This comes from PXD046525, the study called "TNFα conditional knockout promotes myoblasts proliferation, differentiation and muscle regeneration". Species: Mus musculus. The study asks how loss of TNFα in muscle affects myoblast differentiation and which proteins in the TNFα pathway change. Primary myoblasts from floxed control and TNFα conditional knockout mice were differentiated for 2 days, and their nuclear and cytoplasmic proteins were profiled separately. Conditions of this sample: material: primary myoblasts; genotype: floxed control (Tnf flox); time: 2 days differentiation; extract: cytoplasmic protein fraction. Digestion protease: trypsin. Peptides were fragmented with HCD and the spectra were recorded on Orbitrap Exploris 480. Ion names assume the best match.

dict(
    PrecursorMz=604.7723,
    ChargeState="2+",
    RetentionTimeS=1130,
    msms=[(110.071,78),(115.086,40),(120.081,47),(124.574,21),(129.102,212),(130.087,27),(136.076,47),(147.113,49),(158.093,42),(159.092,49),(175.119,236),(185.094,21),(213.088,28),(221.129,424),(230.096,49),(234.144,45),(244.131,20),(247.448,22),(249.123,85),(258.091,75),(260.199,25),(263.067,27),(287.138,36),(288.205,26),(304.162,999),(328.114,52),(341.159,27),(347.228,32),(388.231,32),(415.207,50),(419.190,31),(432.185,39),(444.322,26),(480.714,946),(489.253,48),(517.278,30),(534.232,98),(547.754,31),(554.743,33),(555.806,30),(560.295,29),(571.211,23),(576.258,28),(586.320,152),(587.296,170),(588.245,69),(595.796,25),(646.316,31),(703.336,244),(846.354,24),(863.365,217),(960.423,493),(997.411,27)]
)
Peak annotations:
- y1 +R, 175.119
- y4 +AAA, 388.231
- y5 +E, 517.278
- y6 +E, 646.316
- y7 +G, 703.336
- y8 +C(cam), 863.365
- y8++, 432.185
- y9 +P, 960.423
- y9++, 480.714
- b2 +TF, 249.123
- y1-NH3, 158.093
- a2, 221.129
- internal PC(cam)-CO, 230.096
- internal PC(cam), 258.091
- immonium F, 120.081
Assignment: TFPC(cam)GEEAAAR
P(correct): 99%
PTMs: carbamidomethylation on C4; Precursor error: +0.7 ppm; Backbone bonds with an ion: 7 of 10; Protein: 182 kDa tankyrase-1-binding protein (Tnks1bp1, P58871); Taxon: Mus musculus; Observed mass: 1207.530 Da; Order not shown by the fragments: T1-F2